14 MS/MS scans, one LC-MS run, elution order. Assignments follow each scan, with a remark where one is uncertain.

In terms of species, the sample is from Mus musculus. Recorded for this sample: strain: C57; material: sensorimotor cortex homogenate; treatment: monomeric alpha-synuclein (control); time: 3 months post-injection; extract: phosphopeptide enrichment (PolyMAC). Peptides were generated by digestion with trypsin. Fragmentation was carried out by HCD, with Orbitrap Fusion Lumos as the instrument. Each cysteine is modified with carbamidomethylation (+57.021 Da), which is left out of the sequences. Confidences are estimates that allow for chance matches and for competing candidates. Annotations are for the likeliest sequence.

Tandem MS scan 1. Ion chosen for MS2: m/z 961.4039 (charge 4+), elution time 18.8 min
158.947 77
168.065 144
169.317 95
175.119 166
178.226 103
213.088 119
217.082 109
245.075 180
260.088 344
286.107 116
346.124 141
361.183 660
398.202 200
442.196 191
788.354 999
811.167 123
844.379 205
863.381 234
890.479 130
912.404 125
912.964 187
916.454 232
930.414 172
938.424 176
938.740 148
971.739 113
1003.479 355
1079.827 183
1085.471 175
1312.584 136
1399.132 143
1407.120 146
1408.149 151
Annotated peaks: [(175.119, "y1 +R"), (361.183, "y3 +GE"), (788.354, "y8"), (916.454, "y9 +K"), (1003.479, "y10 +S"), (260.088, "b3 +SGD"), (844.379, "y16-H3PO4 2+"), (1407.120, "y27-H3PO4 2+"), (217.082, "int. SE"), (245.075, "int. DE"), (346.124, "int. DET"), (398.202, "int. PGDK"), (442.196, "int. PGSEA")]
Proposed sequence: SGDETPGSEAPGDKAVEEQGDDQDS[Phospho]EKSKPAGSDGER as its M+1 isotope (leaning); or SGDETPGSEAPGDKAVEEQGDDQDSEKS[Phospho]KPAGSDGER as its M+1 isotope (doubtful)
The peaks do not settle the modification site.

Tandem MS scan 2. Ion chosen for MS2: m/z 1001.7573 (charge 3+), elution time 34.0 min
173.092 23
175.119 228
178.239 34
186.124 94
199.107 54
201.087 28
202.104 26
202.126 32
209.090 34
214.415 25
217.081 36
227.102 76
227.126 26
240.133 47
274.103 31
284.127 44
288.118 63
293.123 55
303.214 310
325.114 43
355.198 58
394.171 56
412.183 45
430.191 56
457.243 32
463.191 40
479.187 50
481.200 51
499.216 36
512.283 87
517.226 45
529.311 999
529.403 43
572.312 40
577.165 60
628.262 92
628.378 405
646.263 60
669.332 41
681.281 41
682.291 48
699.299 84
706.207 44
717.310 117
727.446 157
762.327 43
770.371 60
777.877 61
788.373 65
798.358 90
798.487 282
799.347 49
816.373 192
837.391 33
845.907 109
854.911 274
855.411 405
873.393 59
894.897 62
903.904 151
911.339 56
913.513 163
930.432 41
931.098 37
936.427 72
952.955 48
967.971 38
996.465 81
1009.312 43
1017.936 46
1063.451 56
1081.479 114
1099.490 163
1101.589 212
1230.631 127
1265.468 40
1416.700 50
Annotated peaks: [(175.119, "y1 +R"), (303.214, "y2 +K"), (529.311, "y4 +PE"), (628.378, "y5 +V"), (727.446, "y6 +V"), (798.487, "y7 +A"), (913.513, "y8 +D"), (1101.589, "y10 +TS"), (1230.631, "y11 +E"), (1416.700, "y13 +GE"), (430.191, "b4"), (512.283, "y4-NH3"), (903.904, "y17-H2O 2+"), (412.183, "b4-H2O"), (499.216, "b5-H3PO4"), (628.262, "b6-H3PO4"), (699.299, "b7-H3PO4"), (798.358, "b8-H3PO4"), (1081.479, "b11-H3PO4"), (217.081, "a2"), (274.103, "a3"), (173.092, "int. EA-CO"), (186.124, "int. GK"), (199.107, "int. PE-CO"), (201.087, "int. EA"), (227.102, "int. PE"), (355.198, "int. PEK")]
Proposed sequence: EN[Deamidated]GKS[Phospho]EAVGPEPGS[Phospho]SGEETSDAVVPEKR (fairly confident)
PTMs: deamidation on N2, phosphorylation on S5 and phosphorylation on S14
Chemical formula: C116H189N33O56P2
Mass error: +2.3 ppm
Explained intensity: 55%
Bonds covered: 11 of 27

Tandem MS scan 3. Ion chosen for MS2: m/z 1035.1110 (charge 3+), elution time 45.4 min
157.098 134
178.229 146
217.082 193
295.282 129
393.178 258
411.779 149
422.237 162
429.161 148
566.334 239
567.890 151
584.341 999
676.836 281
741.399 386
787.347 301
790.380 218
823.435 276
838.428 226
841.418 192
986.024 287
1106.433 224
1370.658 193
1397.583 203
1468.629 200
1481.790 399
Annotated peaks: [(584.341, "y5"), (1468.629, "y13"), (1106.433, "b11"), (566.334, "y5-H2O"), (1370.658, "y13-H3PO4"), (429.161, "int. TDPD")]
Proposed sequence: GGSLGCQTETDPDTQSPPYMGATS[Phospho]PPKDK as its M+1 isotope (tentative)

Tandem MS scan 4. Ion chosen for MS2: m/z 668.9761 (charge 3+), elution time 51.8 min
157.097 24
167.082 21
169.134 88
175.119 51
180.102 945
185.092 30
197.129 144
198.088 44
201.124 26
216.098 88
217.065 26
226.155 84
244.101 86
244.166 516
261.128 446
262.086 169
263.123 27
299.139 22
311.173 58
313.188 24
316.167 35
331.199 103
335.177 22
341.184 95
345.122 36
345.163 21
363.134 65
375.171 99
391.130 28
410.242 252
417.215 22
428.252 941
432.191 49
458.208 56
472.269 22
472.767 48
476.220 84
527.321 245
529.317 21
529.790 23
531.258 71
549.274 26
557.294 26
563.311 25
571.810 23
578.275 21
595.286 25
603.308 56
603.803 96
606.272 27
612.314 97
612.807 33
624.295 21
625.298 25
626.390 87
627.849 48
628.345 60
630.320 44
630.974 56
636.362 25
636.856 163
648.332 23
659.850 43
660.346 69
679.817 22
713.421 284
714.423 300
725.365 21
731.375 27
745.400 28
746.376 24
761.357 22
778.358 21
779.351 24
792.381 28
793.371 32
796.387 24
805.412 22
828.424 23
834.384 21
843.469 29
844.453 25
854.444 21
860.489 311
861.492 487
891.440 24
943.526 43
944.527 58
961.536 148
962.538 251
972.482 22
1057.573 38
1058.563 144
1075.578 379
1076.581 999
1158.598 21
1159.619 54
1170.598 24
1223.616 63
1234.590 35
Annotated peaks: no ion series assigned
Proposed sequence: unidentified

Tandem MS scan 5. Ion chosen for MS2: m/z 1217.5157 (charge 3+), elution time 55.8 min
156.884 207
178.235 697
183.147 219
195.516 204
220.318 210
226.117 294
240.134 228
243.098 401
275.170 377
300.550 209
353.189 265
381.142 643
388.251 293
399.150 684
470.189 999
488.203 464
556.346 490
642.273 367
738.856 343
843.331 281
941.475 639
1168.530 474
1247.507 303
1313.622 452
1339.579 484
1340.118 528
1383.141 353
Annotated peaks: no ion series assigned
Proposed sequence: not identified

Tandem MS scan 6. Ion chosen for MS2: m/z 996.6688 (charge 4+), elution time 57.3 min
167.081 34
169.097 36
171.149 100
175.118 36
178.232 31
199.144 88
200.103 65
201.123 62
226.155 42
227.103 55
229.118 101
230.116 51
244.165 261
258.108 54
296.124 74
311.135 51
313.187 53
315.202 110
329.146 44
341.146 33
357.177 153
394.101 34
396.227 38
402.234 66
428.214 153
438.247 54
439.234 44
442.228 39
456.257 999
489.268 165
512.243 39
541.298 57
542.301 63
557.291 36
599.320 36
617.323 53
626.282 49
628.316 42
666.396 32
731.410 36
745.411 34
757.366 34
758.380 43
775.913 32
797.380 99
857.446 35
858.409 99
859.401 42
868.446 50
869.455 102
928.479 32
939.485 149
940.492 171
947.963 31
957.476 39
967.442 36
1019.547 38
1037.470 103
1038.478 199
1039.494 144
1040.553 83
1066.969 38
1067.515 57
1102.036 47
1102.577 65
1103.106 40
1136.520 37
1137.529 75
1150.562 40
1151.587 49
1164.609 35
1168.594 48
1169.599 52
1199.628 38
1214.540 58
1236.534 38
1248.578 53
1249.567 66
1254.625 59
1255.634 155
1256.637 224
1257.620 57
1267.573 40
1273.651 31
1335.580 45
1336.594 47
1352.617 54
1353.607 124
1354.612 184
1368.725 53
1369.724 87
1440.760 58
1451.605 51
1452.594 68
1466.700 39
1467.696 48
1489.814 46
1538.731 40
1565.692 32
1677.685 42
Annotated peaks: [(175.118, "y1 +R"), (456.257, "y4 +PPS"), (797.380, "y7 +PED"), (199.144, "b2 +VV"), (557.291, "b5 +ETQ"), (858.409, "b7 +WD"), (957.476, "b8 +V"), (438.247, "y4-H2O"), (439.234, "y4-NH3"), (171.149, "a2"), (394.101, "int. S[Phospho]PE"), (512.243, "int. RPEE")]
Proposed sequence: VVETQWDVSSAAS[Phospho]PESPEECARPEEPAS[Phospho]PEDPPSR as its M+1 isotope (doubtful); or VVETQWDVSSAASPES[Phospho]PEECARPEEPAS[Phospho]PEDPPSR as its M+1 isotope (doubtful); or VVETQWDVS[Phospho]SAASPESPEECARPEEPAS[Phospho]PEDPPSR as its M+1 isotope (doubtful)
The peaks do not settle the modification site.

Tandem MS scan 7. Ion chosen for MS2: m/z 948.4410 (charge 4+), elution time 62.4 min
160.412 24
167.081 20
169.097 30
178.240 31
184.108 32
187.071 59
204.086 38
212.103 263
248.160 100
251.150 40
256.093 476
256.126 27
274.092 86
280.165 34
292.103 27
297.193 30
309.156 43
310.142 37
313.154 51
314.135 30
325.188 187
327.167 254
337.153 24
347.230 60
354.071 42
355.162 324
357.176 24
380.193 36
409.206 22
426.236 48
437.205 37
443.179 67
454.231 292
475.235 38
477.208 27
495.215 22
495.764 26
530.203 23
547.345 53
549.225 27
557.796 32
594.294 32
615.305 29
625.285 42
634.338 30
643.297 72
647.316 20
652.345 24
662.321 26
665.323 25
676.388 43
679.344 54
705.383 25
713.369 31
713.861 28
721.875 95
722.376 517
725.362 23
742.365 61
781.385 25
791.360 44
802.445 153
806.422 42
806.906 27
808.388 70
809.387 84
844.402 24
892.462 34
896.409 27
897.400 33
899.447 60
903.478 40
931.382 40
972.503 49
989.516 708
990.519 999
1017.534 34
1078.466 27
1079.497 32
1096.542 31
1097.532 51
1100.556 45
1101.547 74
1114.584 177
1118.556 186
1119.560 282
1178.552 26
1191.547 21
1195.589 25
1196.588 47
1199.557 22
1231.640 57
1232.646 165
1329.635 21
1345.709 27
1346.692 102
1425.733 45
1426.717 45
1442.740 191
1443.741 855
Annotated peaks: [(705.383, "y7"), (802.445, "y8 +P"), (903.478, "y9 +T"), (1017.534, "y10 +N"), (1114.584, "y11 +P"), (557.796, "y11 2+"), (380.193, "b3 +EIH"), (495.215, "b4 +D"), (594.294, "b5 +V"), (665.323, "b6 +A"), (477.208, "b4-H2O"), (647.316, "b6-H2O"), (1191.547, "b12-H2O")]
Proposed sequence: EIHDVAGDGDSLGS[Phospho]PGPTRS[Phospho]PSLGNVPNTPASTISAR as its M+1 isotope (doubtful); or EIHDVAGDGDS[Phospho]LGSPGPTRS[Phospho]PSLGNVPNTPASTISAR as its M+1 isotope (doubtful); or EIHDVAGDGDSLGS[Phospho]PGPTRSPS[Phospho]LGNVPNTPASTISAR as its M+1 isotope (doubtful); or EIHDVAGDGDS[Phospho]LGS[Phospho]PGPTRSPSLGNVPNTPASTISAR as its M+1 isotope (doubtful)
The peaks do not settle the modification site.

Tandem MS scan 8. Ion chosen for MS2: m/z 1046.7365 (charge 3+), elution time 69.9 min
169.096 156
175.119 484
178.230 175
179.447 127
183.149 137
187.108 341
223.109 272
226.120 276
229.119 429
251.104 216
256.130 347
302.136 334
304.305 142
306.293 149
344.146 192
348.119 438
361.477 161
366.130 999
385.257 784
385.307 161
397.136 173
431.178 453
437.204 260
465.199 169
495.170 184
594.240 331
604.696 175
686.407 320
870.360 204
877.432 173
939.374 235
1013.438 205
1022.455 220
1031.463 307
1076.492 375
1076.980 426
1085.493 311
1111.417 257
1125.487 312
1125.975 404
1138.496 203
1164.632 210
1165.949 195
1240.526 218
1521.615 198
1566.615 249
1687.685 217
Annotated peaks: [(175.119, "y1 +R"), (385.257, "y3 +PL"), (870.360, "y7"), (251.104, "b2 +YS"), (366.130, "b3 +D"), (465.199, "b4 +V"), (594.240, "b5 +E"), (939.374, "y8-H3PO4"), (1111.417, "y10-H3PO4"), (348.119, "b3-H2O"), (223.109, "a2"), (437.204, "a4"), (256.130, "int. PAS"), (302.136, "int. SDV"), (344.146, "int. DVE"), (431.178, "int. SDVE")]
Proposed sequence: YSDVEVPASVTGHSFAS[Phospho]DGDS[Phospho]GTCS[Phospho]PLR (tentative); or YSDVEVPASVTGHS[Phospho]FASDGDS[Phospho]GTCS[Phospho]PLR (doubtful); or YSDVEVPASVTGHSFAS[Phospho]DGDS[Phospho]GT[Phospho]CSPLR (doubtful); or YSDVEVPASVTGHSFAS[Phospho]DGDSGT[Phospho]CS[Phospho]PLR (doubtful)
The peaks do not settle the modification site.

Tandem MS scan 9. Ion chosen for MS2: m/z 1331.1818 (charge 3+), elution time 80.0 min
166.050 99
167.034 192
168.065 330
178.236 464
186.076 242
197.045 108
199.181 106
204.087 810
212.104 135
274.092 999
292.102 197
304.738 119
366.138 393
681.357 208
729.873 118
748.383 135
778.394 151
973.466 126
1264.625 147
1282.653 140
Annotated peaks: no ion series assigned
Proposed sequence: unidentified

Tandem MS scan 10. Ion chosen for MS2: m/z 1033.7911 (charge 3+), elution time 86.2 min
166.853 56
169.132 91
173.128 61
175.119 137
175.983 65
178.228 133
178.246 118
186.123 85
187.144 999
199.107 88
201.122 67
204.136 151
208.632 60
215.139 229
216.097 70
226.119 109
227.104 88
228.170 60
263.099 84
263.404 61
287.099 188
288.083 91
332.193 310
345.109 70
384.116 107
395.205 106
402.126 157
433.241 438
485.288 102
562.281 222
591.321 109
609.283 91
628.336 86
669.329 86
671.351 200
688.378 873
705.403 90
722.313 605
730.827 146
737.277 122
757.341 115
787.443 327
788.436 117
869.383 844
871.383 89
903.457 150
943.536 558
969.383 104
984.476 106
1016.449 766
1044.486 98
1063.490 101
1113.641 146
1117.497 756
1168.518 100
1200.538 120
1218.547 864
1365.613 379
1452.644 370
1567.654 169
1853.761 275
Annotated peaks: [(175.119, "y1 +R"), (395.205, "y3 +GY"), (591.321, "y5 +PV"), (688.378, "y6 +P"), (787.443, "y7 +V"), (943.536, "y9 +GV"), (1113.641, "y11 +GI"), (216.097, "b2 +SQ"), (485.288, "b4 +RI"), (671.351, "y6-NH3"), (669.329, "b6-H3PO4"), (871.383, "b8-H3PO4"), (984.476, "b9-H3PO4"), (288.083, "int. DDG")]
Proposed sequence: SQRIS[Phospho]DSDIS[Phospho]DYEVDDGIGVVPPVGYR as its M+1 isotope (doubtful); or SQRIS[Phospho]DSDISDY[Phospho]EVDDGIGVVPPVGYR as its M+1 isotope (doubtful); or SQRISDS[Phospho]DIS[Phospho]DYEVDDGIGVVPPVGYR as its M+1 isotope (doubtful); or SQRISDS[Phospho]DISDY[Phospho]EVDDGIGVVPPVGYR as its M+1 isotope (doubtful)
The peaks do not settle the modification site.

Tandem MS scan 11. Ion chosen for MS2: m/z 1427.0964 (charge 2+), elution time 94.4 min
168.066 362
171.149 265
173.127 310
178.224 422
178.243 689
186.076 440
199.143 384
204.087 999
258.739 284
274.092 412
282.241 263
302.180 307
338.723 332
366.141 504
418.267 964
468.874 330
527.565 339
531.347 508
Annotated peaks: [(418.267, "y4"), (531.347, "y5 +L"), (199.143, "b2 +VV"), (171.149, "a2")]
Proposed sequence: VVIDS[Phospho]DT[Phospho]EDSGSDEN[Deamidated]LDQELLSLAK (doubtful); or VVIDSDTEDS[Phospho]GS[Phospho]DENLDQELLSLAK as its M+1 isotope (doubtful); or VVIDS[Phospho]DTEDSGS[Phospho]DENLDQELLSLAK as its M+1 isotope (doubtful); or VVIDS[Phospho]DT[Phospho]EDSGSDENLDQ[Deamidated]ELLSLAK (doubtful)

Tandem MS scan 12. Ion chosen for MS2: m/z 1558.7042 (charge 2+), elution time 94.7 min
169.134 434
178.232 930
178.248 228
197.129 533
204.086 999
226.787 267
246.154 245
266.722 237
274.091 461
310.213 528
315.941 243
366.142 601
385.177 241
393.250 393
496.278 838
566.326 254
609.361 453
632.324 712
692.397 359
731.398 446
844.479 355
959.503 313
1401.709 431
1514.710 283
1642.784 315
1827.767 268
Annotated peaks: [(632.324, "y5"), (731.398, "y6 +V"), (844.479, "y7 +L"), (959.503, "y8 +D"), (496.278, "b5"), (609.361, "b6 +I"), (692.397, "b7-H2O"), (310.213, "int. LPV")]
Proposed sequence: ADLPVITIDPAS[Phospho]PQS[Phospho]PES[Phospho]VDLVNEELK (doubtful); or ADLPVIT[Phospho]IDPAS[Phospho]PQS[Phospho]PESVDLVNEELK (doubtful); or ADLPVIT[Phospho]IDPASPQS[Phospho]PES[Phospho]VDLVNEELK (doubtful)
The peaks do not settle the modification site.

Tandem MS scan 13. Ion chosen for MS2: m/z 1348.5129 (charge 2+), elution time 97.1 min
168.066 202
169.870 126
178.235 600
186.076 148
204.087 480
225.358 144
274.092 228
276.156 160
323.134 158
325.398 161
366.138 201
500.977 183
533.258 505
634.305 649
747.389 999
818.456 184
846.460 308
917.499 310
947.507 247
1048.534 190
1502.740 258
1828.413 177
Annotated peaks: [(276.156, "y2 +EK"), (533.258, "y5 +GAE"), (634.305, "y6 +T"), (747.389, "y7 +L"), (846.460, "y8 +V"), (917.499, "y9 +A"), (1048.534, "y10 +M"), (1502.740, "y14")]
Proposed sequence: YVEDT[Phospho]DGS[Phospho]S[Phospho]PEDLMAVLTGAEEK (tentative); or Y[Phospho]VEDTDGS[Phospho]S[Phospho]PEDLMAVLTGAEEK (doubtful); or Y[Phospho]VEDT[Phospho]DGSS[Phospho]PEDLMAVLTGAEEK (doubtful)
The peaks do not settle the modification site.

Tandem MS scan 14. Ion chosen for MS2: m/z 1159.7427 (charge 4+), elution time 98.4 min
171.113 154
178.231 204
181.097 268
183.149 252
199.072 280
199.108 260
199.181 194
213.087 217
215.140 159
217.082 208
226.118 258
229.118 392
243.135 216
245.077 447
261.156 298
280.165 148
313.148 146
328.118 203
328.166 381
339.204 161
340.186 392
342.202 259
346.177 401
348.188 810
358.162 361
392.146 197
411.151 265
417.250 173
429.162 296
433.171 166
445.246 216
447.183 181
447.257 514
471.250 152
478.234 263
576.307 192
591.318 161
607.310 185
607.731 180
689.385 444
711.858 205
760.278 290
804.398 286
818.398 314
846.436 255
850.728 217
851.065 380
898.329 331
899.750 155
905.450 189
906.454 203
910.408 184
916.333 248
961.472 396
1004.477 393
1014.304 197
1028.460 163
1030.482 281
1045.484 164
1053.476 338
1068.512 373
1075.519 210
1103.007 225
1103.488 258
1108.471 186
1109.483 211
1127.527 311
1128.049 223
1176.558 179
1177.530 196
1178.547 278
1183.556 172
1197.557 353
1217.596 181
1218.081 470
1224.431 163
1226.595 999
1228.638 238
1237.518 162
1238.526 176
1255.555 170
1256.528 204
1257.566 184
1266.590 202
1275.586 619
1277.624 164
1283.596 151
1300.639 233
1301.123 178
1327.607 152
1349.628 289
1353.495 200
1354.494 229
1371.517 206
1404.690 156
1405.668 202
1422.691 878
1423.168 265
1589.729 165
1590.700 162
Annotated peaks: [(261.156, "y2 +NK"), (348.188, "y3 +S"), (447.257, "y4 +V"), (576.307, "y5 +E"), (689.385, "y6 +L"), (804.398, "y7 +D"), (905.450, "y8 +T"), (1068.512, "y9 +Y"), (1197.557, "y10 +E"), (1422.691, "y12 +PK"), (711.858, "y12 2+"), (1589.729, "y13 +S[Phospho]"), (1053.476, "y18 2+"), (1103.007, "y19 2+ +V"), (1176.558, "y20 2+ +F"), (1275.586, "y22 2+ +PT"), (850.728, "y22 3+"), (899.750, "y23 3+ +F"), (217.082, "b2 +ES"), (1404.690, "y12-H2O"), (1405.668, "y12-NH3"), (1004.477, "y18-H3PO4 2+"), (1127.527, "y20-H3PO4 2+"), (1226.595, "y22-H3PO4 2+"), (1266.590, "y22-H2O 2+"), (199.072, "b2-H2O"), (328.118, "b3-H2O"), (429.162, "b4-H2O"), (1371.517, "b12-H3PO4"), (328.166, "int. FPT-H2O"), (340.186, "int. PIE"), (342.202, "int. IID"), (346.177, "int. FPT"), (358.162, "int. IDE"), (392.146, "int. DEF"), (445.246, "int. PTFV"), (851.065, "y22 3+ isotope"), (906.454, "y8 isotope")]
Proposed sequence: ESETFS[Phospho]DSS[Phospho]PIEIIDEFPTFVSAKDDS[Phospho]PKEYTDLEVSNK (tentative); or ESET[Phospho]FSDSS[Phospho]PIEIIDEFPTFVSAKDDS[Phospho]PKEYTDLEVSNK (doubtful); or ESETFS[Phospho]DS[Phospho]SPIEIIDEFPTFVSAKDDS[Phospho]PKEYTDLEVSNK (doubtful)
The peaks do not settle the modification site.